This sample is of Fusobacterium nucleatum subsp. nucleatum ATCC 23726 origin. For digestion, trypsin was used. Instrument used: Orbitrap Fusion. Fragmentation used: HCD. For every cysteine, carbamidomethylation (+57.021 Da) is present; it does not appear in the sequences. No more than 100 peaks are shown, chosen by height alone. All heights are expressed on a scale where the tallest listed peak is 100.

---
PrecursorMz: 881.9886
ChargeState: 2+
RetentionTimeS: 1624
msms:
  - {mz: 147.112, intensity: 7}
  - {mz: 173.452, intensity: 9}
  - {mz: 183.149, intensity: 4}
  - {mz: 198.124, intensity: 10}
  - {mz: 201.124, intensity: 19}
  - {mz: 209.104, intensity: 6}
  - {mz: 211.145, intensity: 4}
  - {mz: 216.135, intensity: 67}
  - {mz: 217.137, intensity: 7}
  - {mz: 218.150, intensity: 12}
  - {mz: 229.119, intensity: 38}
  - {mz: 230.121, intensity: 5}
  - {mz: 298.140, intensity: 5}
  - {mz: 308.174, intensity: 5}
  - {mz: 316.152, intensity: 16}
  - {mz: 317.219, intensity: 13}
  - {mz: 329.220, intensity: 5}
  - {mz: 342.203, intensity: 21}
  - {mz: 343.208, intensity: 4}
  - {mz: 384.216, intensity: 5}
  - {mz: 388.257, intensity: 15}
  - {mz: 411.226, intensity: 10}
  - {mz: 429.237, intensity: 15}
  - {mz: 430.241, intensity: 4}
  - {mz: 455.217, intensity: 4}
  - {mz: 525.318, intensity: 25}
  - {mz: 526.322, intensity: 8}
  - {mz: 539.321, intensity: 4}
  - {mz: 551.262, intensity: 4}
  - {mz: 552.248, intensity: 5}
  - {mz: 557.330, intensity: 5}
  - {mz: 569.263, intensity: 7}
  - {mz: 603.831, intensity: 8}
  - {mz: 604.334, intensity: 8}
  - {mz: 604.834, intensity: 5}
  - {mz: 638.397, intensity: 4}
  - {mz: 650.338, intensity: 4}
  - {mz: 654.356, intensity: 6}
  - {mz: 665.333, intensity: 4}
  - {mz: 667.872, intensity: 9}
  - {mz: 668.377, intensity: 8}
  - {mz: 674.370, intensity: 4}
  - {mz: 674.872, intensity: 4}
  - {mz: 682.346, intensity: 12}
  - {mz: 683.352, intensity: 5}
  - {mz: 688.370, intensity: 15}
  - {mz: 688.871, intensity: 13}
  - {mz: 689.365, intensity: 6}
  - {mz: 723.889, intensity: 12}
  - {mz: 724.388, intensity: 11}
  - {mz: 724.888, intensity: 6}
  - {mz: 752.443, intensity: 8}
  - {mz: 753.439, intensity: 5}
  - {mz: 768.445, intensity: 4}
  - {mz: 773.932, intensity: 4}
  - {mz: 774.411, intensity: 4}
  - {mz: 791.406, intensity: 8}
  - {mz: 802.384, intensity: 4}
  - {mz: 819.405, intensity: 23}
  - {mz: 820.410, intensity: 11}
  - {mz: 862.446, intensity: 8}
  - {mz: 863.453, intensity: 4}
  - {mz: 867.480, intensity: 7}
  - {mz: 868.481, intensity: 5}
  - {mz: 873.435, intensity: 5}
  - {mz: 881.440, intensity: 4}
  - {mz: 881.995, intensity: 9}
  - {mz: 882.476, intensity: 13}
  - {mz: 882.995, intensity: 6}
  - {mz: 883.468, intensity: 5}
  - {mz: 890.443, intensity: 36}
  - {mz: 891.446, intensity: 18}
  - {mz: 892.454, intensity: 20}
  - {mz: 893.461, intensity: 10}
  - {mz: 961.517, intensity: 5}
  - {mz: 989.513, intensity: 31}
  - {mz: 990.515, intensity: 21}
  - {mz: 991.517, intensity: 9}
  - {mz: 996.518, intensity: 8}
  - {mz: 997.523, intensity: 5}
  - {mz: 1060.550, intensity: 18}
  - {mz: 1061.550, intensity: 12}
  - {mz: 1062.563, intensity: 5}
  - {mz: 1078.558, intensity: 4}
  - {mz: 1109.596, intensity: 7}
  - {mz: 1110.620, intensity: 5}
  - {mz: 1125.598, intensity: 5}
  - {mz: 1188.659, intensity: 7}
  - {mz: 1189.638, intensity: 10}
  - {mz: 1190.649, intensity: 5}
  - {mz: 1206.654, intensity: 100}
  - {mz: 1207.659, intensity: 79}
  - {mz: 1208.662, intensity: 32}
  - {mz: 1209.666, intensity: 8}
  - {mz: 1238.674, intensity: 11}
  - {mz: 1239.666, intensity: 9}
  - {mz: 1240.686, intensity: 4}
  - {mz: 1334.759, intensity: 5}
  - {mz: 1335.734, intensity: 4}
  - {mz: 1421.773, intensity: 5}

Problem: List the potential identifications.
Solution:
1. IDLSKPLEDNIHAVAK - very strong

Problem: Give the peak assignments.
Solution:
ion	m/z
y_11	1206.654
y_11 M+1	1207.659
int(SK)	216.135
b_2	229.119
y_11 M+2	1208.662
y_5	525.318
b_3	342.203
a_2	201.124
int(DLS)	316.152
b_12^2	688.370
b_4	429.237
y_4	388.257
b_12^2 M+1	688.871
y_3	317.219
y_2	218.150
int(PLEDNI)	682.346
b_13^2	723.889
b_13^2 M+1	724.388
b_11	1238.674
b_4-18	411.226
y_11-17	1189.638
int(SK-18)	198.124
y_12^2	667.872
prec^2	881.995
y_11^2 M+1	604.334
y_9	996.518
y_5 M+1	526.322
y_11^2	603.831
y_11 M+3	1209.666
y_7	752.443
y_12^2 M+1	668.377
y_1	147.112
y_8	867.480
y_11-18	1188.659
y_10	1109.596
int(PLEDN)	569.263
int(SK) M+1	217.137
b_13^2 M+2	724.888
int(HA)	209.104
b_2 M+1	230.121
int(DLS-18)	298.140
b_10	1125.598
y_13	1421.773
y_12	1334.759
y_11-17 M+1	1190.649
y_9 M+1	997.523
int(LSK)	329.220
int(PLEDNI) M+1	683.352
int(HAV)	308.174
y_11^2 M+2	604.834
y_8 M+1	868.481
b_5	557.330
b_4 M+1	430.241
y_6	638.397
int(PL-28)	183.149
int(PLED)	455.217
b_3 M+1	343.208
b_5-18	539.321
int(PL)	211.145